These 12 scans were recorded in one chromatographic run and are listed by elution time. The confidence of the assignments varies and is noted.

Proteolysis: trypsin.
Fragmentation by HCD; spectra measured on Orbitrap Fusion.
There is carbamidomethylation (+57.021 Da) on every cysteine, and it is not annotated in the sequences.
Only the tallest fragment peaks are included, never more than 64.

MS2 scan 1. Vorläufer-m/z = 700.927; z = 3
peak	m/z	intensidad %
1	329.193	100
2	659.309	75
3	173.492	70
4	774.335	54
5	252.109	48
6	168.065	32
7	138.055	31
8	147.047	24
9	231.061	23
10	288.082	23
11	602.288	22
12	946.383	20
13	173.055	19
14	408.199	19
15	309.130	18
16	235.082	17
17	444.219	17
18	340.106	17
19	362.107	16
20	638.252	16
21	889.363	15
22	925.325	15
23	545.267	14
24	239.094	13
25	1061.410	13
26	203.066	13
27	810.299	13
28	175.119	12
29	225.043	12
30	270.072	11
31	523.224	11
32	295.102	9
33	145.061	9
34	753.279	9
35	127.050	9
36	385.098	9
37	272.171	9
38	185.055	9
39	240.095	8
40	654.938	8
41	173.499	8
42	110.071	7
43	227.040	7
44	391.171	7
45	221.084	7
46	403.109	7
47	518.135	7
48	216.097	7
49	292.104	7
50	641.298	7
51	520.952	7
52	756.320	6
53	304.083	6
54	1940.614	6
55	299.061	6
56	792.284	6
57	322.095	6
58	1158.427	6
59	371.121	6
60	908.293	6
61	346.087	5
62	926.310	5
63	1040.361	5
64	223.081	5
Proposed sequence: NHGVDDDGDDDGDDGGTDGPR (near certain, 99%)
Protein: SPARC-like protein 1 (SPARCL1, Q14515); Location: 334-354; Protein's organism: Homo sapiens; Order not fixed by the main ion series: N1-H2
Fragment assignments:
175.119  y(1)
272.171  y(2)
329.193  y(3)
444.219  y(4)
545.267  y(5)
602.288  y(6)
659.309  y(7)
774.335  y(8)
889.363  y(9)
946.383  y(10)
1061.410  y(11)
252.109  b(2)
309.130  b(3)
408.199  b(4)
523.224  b(5)
638.252  b(6)
753.279  b(7)
810.299  b(8)
925.325  b(9)
1040.361  b(10)
641.298  y(7)-H2O
756.320  y(8)-H2O
1158.427  y(12)-H2O
235.082  b(2)-NH3
292.104  b(3)-NH3
391.171  b(4)-NH3
792.284  b(8)-H2O
908.293  b(9)-NH3
145.061  internal DG-CO
173.055  internal DG
203.066  internal DD-CO
216.097  internal GGT
231.061  internal DD
288.082  internal DDG
346.087  internal DDD
403.109  internal DDDG
110.071  imm(H)

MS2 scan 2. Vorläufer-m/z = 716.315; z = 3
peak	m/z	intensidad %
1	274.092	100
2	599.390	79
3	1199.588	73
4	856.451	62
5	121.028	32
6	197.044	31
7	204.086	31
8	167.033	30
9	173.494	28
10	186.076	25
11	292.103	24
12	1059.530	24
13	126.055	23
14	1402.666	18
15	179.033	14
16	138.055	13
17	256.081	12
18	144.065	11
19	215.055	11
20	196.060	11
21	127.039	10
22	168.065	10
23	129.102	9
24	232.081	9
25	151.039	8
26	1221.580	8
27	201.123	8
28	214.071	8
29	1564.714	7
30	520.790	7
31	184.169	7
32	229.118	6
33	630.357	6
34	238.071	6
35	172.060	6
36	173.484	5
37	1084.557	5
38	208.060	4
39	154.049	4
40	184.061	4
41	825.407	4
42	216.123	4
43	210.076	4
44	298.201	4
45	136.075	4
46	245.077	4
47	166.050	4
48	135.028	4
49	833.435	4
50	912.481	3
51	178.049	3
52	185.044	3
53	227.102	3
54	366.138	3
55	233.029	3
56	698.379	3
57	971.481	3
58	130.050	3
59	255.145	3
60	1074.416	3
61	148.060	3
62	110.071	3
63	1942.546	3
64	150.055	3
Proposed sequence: no peptide assigned

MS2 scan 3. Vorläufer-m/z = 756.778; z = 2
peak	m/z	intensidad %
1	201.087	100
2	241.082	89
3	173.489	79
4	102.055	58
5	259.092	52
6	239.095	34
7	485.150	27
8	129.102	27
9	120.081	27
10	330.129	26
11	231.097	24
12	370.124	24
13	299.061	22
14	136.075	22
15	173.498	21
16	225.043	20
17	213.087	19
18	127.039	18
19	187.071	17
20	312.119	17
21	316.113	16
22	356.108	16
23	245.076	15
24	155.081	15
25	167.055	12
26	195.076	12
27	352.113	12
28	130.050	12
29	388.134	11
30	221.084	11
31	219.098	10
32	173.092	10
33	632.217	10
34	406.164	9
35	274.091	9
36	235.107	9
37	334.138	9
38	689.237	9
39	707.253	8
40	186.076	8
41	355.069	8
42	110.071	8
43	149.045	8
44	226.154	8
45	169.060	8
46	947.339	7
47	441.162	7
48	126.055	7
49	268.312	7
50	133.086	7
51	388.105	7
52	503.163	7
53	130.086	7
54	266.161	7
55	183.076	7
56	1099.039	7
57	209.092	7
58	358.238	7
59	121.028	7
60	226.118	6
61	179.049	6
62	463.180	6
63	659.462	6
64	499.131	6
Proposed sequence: not identified

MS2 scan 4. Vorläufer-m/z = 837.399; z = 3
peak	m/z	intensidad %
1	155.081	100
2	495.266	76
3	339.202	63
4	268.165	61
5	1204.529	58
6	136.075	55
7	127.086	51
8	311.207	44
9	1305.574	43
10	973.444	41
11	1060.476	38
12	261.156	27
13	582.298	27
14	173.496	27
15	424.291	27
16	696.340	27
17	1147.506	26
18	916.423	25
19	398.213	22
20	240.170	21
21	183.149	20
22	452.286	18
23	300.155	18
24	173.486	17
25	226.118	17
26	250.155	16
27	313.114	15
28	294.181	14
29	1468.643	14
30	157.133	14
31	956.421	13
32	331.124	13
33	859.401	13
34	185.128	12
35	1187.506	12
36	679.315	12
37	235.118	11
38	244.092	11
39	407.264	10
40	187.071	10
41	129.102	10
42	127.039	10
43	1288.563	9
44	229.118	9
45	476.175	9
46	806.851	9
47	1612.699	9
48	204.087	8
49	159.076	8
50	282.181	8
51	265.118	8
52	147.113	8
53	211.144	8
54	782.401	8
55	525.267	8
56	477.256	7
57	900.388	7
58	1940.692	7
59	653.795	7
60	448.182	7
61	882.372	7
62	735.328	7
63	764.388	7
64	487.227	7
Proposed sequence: HNPSIGEGSVGGLTGSLSASGSHMDR (toss-up, 60%)
Fragment assignments:
1060.476  y(10)
1147.506  y(11)
1204.529  y(12)
1305.574  y(13)
1187.506  y(12)-NH3

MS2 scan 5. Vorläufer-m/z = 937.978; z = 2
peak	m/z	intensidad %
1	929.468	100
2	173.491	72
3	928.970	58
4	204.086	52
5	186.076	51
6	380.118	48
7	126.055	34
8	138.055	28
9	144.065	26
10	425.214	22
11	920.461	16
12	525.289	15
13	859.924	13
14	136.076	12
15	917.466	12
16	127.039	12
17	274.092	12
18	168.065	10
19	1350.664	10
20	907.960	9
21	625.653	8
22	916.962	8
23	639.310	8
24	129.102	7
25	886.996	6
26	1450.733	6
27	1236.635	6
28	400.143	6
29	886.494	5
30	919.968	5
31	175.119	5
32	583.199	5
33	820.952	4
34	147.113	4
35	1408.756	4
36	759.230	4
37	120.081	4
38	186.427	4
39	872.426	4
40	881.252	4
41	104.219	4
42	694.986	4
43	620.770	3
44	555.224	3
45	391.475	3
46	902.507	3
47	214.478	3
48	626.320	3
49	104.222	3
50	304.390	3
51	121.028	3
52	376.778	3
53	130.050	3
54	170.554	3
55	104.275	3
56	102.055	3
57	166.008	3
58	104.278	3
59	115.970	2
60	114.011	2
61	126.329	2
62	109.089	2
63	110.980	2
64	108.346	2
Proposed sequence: RRPDGQILAGGDVDYSR (very likely, 90%)
Order not fixed by the main ion series: R2-D4, G5-D12, V13-D14, Y15-S16
Fragment assignments:
175.119  y(1)
425.214  y(3)
639.310  y(5)
1350.664  y(13)
859.924  y(16) 2+
525.289  b(4)
1236.635  b(12)
1450.733  b(14)
928.970  parent-H2O 2+
929.468  parent-NH3 2+
136.076  imm(Y)

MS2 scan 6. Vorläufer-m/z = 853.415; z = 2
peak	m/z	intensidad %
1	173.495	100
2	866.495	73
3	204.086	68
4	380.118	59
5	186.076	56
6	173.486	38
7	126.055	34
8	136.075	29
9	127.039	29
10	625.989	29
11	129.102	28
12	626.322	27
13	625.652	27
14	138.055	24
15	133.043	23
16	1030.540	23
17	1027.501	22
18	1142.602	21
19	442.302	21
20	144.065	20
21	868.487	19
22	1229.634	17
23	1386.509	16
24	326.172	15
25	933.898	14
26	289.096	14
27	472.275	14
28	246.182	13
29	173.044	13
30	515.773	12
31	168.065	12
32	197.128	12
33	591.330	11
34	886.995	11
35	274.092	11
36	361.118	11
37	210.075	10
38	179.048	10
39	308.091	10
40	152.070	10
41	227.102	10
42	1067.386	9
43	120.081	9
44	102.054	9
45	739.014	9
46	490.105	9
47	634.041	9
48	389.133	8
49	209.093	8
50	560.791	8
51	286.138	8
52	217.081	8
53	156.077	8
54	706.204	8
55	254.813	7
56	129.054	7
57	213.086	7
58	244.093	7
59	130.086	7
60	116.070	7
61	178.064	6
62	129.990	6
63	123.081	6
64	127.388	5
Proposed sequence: STCQSFEPPETPVVK (likely, 75%)
Fragment assignments:
246.182  y(2)
442.302  y(4)
866.495  y(8)
1142.602  y(10)
1229.634  y(11)
129.102  y(1)-H2O
130.086  y(1)-NH3
102.054  imm(E)
120.081  imm(F)
133.043  imm(C(cam))

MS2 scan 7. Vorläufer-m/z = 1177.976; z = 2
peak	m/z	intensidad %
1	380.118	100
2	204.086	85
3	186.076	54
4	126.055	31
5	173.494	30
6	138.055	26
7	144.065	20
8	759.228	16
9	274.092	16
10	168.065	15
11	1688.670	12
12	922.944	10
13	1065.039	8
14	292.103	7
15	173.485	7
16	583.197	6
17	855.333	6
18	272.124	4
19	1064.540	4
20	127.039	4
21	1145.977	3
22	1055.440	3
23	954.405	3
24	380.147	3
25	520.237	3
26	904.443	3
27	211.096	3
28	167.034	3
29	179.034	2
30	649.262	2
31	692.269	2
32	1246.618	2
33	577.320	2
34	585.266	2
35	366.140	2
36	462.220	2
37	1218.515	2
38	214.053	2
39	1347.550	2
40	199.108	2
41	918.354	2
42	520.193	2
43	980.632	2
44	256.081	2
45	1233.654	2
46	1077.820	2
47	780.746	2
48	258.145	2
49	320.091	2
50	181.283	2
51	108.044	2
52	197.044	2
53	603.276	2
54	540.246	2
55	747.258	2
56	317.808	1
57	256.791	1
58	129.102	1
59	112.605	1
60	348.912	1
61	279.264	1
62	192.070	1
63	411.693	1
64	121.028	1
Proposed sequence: GDVFTM(ox)PEDEYTVYDDGEEK (very likely, 90%)
Protein: Vitronectin (VTN, P04004); Location: 65-84; Protein's organism: Homo sapiens; Order not fixed by the main ion series: G1-V3, F4-T5, P7-D9, G17-K20
Fragment assignments:
462.220  y(4)
692.269  y(6)
855.333  y(7)
954.405  y(8)
1055.440  y(9)
1218.515  y(10)
1347.550  y(11)
1688.670  y(14)
918.354  y(15) 2+
272.124  b(3)
520.237  b(5)
129.102  y(1)-H2O
258.145  y(2)-H2O
603.276  b(6)-CH4SO
649.262  b(6)-H2O
1145.977  parent-CH4SO 2+

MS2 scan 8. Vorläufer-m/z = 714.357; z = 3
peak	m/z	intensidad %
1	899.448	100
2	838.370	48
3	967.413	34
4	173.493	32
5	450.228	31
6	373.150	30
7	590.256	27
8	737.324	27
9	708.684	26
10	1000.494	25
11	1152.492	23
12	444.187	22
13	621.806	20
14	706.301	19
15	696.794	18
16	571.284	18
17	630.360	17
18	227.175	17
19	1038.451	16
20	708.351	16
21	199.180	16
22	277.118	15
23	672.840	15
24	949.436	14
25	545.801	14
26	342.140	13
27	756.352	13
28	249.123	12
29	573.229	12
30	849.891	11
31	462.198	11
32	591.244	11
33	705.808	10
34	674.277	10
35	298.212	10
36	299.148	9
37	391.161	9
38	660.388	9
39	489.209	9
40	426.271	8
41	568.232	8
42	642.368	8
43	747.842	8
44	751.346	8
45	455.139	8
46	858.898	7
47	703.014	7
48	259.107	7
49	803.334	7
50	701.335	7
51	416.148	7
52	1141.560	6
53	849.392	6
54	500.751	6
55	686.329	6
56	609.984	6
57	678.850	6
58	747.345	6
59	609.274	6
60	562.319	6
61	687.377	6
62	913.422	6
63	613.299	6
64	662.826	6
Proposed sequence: ILAQGFGPDNQTPDYTYLK (very likely, 90%)
Order not fixed by the main ion series: G5-F6, P8-D9, N10-Q11, P13-K19
Fragment assignments:
450.228  y(7) 2+
1000.494  y(8)
500.751  y(8) 2+
621.806  y(10) 2+
756.352  y(13) 2+
227.175  b(2)
298.212  b(3)
426.271  b(4)
630.360  b(6)
687.377  b(7)
1141.560  b(11)
747.345  y(13)-H2O 2+
747.842  y(13)-NH3 2+
849.392  y(15)-H2O 2+
849.891  y(15)-NH3 2+
913.422  y(16)-H2O 2+
949.436  y(17)-NH3 2+
199.180  a(2)
708.351  parent-H2O 3+
708.684  parent-NH3 3+

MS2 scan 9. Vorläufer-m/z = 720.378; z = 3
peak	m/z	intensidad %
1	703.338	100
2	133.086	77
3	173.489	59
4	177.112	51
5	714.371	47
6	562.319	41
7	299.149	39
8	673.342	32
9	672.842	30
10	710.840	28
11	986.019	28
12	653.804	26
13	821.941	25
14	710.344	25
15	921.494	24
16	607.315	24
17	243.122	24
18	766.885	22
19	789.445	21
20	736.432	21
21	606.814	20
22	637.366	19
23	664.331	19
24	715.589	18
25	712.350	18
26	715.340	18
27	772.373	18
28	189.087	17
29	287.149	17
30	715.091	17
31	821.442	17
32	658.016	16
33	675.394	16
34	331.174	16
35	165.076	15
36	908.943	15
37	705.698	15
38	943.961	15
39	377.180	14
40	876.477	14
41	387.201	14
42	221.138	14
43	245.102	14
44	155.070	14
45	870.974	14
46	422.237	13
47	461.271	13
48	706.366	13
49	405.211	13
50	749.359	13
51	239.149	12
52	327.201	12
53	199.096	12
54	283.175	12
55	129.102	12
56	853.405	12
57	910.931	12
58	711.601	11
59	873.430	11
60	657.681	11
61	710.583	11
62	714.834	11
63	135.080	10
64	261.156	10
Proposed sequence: TSETVDRPFGFSVVGKGTFK (very likely, 90%)
Order not fixed by the main ion series: T1-S2, D6-V13, G15-K20
Fragment assignments:
637.366  y(6)
736.432  y(7)
821.442  y(15) 2+
870.974  y(16) 2+
921.494  y(17) 2+
986.019  y(18) 2+
657.681  y(18) 3+
189.087  b(2)
712.350  b(13) 2+
129.102  y(1)-H2O
653.804  b(12)-H2O 2+
703.338  b(13)-H2O 2+
714.371  parent-H2O 3+
658.016  y(18) 3+ 13C
821.941  y(15) 2+ 13C
Probably mixed in: TKNGDSGM(ox)LVNTALLPDAANSNITSIGGK [z=4] - y(3) 261.156, y(5) 461.271, y(6) 562.319, y(8) 789.445, y(9) 876.477

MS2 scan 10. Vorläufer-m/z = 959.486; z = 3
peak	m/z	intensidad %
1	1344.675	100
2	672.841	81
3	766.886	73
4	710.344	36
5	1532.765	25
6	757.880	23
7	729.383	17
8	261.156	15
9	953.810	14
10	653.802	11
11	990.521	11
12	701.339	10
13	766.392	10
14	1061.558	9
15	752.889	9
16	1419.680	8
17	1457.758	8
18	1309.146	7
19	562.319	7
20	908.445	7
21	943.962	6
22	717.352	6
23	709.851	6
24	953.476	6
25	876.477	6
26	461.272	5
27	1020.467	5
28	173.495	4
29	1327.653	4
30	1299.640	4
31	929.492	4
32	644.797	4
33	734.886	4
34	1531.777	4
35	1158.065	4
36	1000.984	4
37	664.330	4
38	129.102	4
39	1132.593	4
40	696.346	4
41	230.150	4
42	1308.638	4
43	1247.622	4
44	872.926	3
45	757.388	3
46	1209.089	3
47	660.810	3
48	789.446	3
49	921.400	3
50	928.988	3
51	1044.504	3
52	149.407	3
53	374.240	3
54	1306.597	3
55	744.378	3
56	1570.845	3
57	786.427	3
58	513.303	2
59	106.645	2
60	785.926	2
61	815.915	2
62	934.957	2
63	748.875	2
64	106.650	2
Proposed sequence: TKNGDSGM(ox)LVNTALLPDAANSNITSIGGK at M+1 (very likely, 90%)
Order not fixed by the main ion series: T1-K2, N3-V10, N11-A13, N22-I23, G27-K29
Fragment assignments:
261.156  y(3)
374.240  y(4)
461.272  y(5)
562.319  y(6)
789.446  y(8)
876.477  y(9)
990.521  y(10)
1061.558  y(11)
1132.593  y(12)
1247.622  y(13)
1344.675  y(14)
672.841  y(14) 2+
1457.758  y(15)
729.383  y(15) 2+
1570.845  y(16)
785.926  y(16) 2+
928.988  y(19) 2+
230.150  b(2)
709.851  b(14) 2+
1531.777  b(15)
766.392  b(15) 2+
129.102  y(1)-H2O
1327.653  y(14)-NH3
664.330  y(14)-NH3 2+
644.797  b(13)-NH3 2+
701.339  b(14)-NH3 2+
757.388  b(15)-H2O 2+
757.880  b(15)-NH3 2+
934.957  b(19)-NH3 2+
1299.640  b(26)-NH3 2+
953.476  parent-NH3 3+
786.427  y(16) 2+ 13C
929.492  y(19) 2+ 13C
953.810  parent-NH3 3+ 13C

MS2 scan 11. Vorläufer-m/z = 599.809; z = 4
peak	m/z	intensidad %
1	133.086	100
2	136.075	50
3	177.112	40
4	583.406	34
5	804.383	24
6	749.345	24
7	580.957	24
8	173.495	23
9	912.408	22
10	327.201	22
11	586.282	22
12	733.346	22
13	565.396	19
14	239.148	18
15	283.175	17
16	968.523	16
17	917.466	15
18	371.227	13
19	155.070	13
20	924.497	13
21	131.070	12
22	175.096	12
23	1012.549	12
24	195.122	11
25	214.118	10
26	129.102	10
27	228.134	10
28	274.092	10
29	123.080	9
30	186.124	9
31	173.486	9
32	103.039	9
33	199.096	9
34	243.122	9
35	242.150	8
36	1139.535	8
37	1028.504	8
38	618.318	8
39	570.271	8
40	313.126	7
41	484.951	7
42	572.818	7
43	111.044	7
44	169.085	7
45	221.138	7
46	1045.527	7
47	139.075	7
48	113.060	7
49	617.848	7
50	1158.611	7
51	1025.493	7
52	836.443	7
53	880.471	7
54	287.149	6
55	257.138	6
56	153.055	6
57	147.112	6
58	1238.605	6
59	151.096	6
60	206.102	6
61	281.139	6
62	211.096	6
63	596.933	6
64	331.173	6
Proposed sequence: KAAAEDYYLNVIQIADNTQQK (near certain, 99%)
Order not fixed by the main ion series: K1-D6, N17-Q20
Fragment assignments:
147.112  y(1)
618.318  y(5)
733.346  y(6)
804.383  y(7)
917.466  y(8)
1045.527  y(9)
1158.611  y(10)
586.282  b(6)
749.345  b(7)
912.408  b(8)
1025.493  b(9)
1139.535  b(10)
570.271  b(10) 2+
1238.605  b(11)
129.102  y(1)-H2O
1028.504  y(9)-NH3
214.118  internal AAA
327.201  internal LNV
136.075  imm(Y)

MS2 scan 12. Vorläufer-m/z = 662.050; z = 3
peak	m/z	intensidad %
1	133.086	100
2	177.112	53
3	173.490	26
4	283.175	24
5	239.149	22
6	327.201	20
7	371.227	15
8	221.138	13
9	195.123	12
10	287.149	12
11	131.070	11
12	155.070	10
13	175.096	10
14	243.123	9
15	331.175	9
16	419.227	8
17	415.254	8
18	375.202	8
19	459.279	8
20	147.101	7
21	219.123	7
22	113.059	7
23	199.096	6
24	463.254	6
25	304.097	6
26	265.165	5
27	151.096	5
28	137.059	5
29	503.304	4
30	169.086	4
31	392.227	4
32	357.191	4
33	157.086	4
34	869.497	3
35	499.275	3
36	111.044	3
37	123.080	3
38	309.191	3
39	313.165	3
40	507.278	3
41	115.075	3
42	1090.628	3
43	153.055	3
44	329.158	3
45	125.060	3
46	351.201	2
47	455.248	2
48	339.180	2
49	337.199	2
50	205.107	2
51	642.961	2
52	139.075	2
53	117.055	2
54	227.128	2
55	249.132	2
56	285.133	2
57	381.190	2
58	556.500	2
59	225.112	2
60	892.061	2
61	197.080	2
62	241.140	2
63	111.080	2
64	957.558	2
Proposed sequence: unidentified